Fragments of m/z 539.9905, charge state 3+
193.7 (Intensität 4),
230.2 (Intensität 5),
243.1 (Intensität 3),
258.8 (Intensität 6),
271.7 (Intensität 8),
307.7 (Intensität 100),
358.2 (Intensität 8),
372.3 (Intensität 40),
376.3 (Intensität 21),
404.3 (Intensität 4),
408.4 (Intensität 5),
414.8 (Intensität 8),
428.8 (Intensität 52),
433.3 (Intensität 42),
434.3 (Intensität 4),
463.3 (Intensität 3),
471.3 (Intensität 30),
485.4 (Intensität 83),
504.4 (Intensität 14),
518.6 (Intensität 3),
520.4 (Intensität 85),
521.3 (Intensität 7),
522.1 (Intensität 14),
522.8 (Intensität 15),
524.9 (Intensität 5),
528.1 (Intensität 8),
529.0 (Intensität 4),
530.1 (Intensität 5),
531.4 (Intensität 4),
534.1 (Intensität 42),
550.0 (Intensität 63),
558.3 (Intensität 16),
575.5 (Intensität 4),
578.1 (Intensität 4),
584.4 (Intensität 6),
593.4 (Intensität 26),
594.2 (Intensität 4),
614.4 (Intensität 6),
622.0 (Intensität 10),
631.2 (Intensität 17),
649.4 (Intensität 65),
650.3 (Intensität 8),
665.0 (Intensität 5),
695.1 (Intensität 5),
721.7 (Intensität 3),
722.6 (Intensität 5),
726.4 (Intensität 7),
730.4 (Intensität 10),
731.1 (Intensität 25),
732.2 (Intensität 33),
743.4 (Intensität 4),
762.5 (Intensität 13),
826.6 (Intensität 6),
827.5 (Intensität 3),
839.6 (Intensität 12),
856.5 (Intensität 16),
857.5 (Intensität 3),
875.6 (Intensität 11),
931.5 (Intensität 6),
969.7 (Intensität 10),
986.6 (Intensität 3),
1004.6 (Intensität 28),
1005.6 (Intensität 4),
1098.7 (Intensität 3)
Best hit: [TMT6plex]-RIDELIESGK[TMT6plex] [0.99]
Modifications: a TMT 6/10/11-plex tag on the N-terminus and a TMT 6/10/11-plex tag on K10 | Formula: C65[13C]8H126N16[15N]2O22 | Theoretical neutral mass: 1616.9503 Da | Mass error: -0.4 ppm | Cleavages seen: 8 of 9 | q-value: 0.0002 | Taxon: Homo sapiens | Observed mass: 1616.950 Da
Matched peaks: b3(2+) 307.7; y3 520.4; b6(2+) 485.4; y4 649.4; b7(2+) 550.0; b5(2+) 428.8; y2 433.3; prec-H2O(3+) 534.1; b4(2+) 372.3; a2 471.3; y7 1004.6; b8(2+) 593.4; y1 376.3; b5 856.5; y5 762.5; y6 875.6; b9(2+) 622.0; b6 969.7; y4 iso1 650.3; y3 iso1 521.3; b4-NH3 726.4; b3 614.4; y7 iso1 1005.6; y2 iso1 434.3; b1(2+) 193.7; b4 743.4; y7-H2O 986.6; b7 1098.7

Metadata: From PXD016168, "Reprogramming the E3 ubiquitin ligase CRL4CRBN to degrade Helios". Origin (species): Homo sapiens. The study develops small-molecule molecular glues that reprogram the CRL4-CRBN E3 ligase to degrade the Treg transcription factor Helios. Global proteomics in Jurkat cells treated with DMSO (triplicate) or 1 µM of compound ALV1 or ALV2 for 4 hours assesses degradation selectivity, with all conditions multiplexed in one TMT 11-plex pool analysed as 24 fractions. Experimental condition: run type: fraction series; strain: Jurkat; material: cells; health: T-cell acute lymphoblastic leukemia cell line; time: 4 hours; tmt channels: vehicle (DMSO) x3, ALV1 1 µM, ALV2 1 µM; fraction: 24. Digestion protease: trypsin. Tandem mass spectra were obtained on Orbitrap Fusion Lumos by means of CID fragmentation. Fragment m/z values are accurate only to about 0.5.